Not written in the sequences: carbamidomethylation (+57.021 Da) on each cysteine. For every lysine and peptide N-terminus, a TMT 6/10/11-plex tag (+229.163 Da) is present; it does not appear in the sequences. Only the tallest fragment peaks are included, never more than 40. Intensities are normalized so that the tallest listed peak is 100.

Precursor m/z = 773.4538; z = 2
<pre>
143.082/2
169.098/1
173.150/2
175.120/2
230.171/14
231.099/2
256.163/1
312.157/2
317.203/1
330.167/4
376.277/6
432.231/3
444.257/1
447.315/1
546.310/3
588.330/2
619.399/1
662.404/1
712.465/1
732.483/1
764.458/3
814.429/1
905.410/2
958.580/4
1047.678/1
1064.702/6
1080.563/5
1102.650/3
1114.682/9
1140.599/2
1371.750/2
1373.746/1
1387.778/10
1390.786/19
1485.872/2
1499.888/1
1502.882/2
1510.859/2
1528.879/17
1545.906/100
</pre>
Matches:
* SDRPELTAAK (90%)
Precursor mass error: +0.2 ppm | Share of listed intensity explained: 60% | Backbone bonds with an ion: 7 of 9 | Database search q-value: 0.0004 | Source protein: Electron transfer flavoprotein subunit alpha (fixB, Q0KDF9) | Taxon: Cupriavidus necator | Precursor neutral mass: 1544.893 Da | Residues the ladder does not order: P4-E5, T7-A8
Annotated peaks: 230.17 -> tag ion, 317.20 -> b1, 376.28 -> y1, 432.23 -> b2, 447.32 -> y2, 588.33 -> b3, 619.40 -> y4, 732.48 -> y5, 764.46 -> precursor-H2O++, 814.43 -> b5, 958.58 -> y7, 1114.68 -> y8, 1545.91 -> precursor

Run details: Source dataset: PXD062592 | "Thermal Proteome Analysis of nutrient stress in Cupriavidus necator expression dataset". The specimen is from Cupriavidus necator H16. Conditions of this sample: strain: H16; material: cells. Enzyme used for proteolysis: trypsin. These spectra were measured on Q Exactive. Charge deconvolution was applied to those fragments whose charge was readable.